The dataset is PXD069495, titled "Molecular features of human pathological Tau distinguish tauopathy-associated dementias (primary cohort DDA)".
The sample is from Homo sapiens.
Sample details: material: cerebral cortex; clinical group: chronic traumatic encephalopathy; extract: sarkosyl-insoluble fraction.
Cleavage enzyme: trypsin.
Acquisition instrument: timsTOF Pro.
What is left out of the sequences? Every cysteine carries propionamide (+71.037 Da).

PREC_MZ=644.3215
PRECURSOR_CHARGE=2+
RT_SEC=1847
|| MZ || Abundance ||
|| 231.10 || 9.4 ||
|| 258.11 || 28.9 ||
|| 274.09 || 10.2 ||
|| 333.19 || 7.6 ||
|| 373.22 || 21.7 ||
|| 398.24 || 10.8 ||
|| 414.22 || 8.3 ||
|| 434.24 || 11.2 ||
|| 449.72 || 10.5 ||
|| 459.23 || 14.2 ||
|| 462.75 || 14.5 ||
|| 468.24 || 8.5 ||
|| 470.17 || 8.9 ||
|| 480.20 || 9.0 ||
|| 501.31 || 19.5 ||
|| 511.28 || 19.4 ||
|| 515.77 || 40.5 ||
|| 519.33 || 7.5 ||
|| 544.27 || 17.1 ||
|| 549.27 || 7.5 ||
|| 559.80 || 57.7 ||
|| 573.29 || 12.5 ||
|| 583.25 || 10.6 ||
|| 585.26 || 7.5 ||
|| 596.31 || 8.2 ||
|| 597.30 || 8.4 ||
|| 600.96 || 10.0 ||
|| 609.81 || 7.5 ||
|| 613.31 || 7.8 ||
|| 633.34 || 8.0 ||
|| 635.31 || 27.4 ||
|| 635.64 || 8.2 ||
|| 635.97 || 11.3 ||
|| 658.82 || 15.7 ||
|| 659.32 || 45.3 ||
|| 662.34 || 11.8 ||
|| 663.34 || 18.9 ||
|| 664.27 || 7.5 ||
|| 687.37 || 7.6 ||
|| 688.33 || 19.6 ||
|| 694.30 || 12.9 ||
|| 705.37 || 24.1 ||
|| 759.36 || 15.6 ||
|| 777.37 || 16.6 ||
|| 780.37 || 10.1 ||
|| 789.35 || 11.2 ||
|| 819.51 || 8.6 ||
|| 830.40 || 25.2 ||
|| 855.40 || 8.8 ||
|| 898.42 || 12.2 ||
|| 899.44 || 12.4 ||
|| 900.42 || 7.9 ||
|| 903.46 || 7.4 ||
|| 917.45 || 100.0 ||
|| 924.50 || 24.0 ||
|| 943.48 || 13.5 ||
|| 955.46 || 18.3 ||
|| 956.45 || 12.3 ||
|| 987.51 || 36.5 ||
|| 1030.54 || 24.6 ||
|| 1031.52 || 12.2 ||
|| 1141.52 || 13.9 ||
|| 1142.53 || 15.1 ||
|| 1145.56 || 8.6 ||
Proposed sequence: AADLPDRDTWK - 99%
Chemical formula: C56H86N16O19
Monoisotopic mass: 1286.6255 Da
Precursor mass error: +2.3 ppm
Backbone bonds with an ion: 9 of 10
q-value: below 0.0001
Protein: Sodium- and chloride-dependent GABA transporter 1 (SLC6A1, P30531)
Residues: 38-48
Organism: Homo sapiens
Observed mass: 1286.628 Da
Marked peaks:
| m/z | ion |
|---|---|
| 917.45 | y7 |
| 515.77 | y8^2+ |
| 258.11 | b3 |
| 635.31 | precursor-H2O^2+ |
| 1030.54 | y8 |
| 705.37 | y5 |
| 1142.53 | b10 iso1 |
| 459.23 | y7^2+ |
| 1141.52 | b10 |
| 573.29 | y9^2+ |
| 899.44 | y7-H2O |
| 434.24 | y3 |
| 1145.56 | y9 |
| 468.24 | b5 |
| 900.42 | y7-NH3 |
| 333.19 | y2 |
| 549.27 | y4 |
| 585.26 | int PDRDT |